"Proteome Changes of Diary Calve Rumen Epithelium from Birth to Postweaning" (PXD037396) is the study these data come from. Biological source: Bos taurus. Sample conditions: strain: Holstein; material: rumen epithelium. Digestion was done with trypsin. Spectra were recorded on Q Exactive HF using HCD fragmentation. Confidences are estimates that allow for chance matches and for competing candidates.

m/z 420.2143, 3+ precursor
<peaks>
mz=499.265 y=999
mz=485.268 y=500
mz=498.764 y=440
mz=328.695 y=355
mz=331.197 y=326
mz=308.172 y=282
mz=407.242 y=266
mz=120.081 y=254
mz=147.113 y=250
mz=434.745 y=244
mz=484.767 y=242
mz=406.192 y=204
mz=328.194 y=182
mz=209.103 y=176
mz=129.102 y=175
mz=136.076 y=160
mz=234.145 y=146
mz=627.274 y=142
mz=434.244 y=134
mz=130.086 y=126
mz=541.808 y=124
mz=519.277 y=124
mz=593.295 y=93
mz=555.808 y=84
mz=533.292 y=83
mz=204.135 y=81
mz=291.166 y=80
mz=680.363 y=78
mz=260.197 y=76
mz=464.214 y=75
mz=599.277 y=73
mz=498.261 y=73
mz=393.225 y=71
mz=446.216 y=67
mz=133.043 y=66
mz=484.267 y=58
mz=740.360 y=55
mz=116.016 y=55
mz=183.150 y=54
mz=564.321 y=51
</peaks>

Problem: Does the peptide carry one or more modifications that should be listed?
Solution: Yes. What should be reported: deamidation on N8.

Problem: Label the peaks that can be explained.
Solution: y1-H2O 129.102, y1-NH3 130.086, imm Y 136.076, y1 147.113, y2 234.145, y3 291.166, y6-NH3 2+ 308.172, y4 406.192, b4 464.214, y5 519.277, b5 627.274, b6 740.360

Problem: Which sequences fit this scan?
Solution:
  KGDYYIIN[Deamidated]GSK [0.99]